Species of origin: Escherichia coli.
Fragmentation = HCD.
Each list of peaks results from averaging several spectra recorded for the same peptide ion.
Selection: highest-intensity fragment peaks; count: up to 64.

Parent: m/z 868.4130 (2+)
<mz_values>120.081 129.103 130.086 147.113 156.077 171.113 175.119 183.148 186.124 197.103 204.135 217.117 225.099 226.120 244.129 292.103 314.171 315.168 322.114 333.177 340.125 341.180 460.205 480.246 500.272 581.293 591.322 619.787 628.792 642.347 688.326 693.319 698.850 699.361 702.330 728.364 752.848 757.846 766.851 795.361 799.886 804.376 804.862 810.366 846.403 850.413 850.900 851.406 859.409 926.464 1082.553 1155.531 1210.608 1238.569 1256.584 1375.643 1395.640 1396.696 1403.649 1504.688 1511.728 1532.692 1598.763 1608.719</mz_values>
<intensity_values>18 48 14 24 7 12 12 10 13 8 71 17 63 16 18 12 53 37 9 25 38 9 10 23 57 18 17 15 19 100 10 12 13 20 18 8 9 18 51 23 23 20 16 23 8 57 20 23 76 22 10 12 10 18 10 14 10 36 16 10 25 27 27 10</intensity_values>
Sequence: HSDWQRPTFTFEGK, 99%
Calculated mass: 1734.8114 Da | Explained intensity: 64%
Peak identities:
- 120.081: imm(F)
- 129.103: y_1-18
- 130.086: y_1-17
- 147.113: y_1
- 186.124: y_2-18
- 197.103: a_2
- 204.135: y_2
- 225.099: b_2
- 315.168: y_3-18
- 322.114: b_3-18
- 333.177: y_3
- 340.125: b_3
- 480.246: y_4
- 581.293: y_5
- 619.787: b_10-18(2+)
- 628.792: b_10(2+)
- 693.319: b_11-18(2+)
- 698.850: y_11(2+)
- 699.361: y_11(2+) iso1
- 702.330: b_11(2+)
- 728.364: y_6
- 757.846: b_12-18(2+)
- 766.851: b_12(2+)
- 795.361: b_13(2+)
- 799.886: y_13(2+)
- 810.366: b_6
- 859.409: precursor-18(2+)
- 926.464: y_8
- 1082.553: y_9
- 1155.531: b_9
- 1238.569: b_10-18
- 1256.584: b_10
- 1375.643: a_11
- 1396.696: y_11
- 1403.649: b_11
- 1504.688: a_12
- 1511.728: y_12
- 1532.692: b_12
- 1598.763: y_13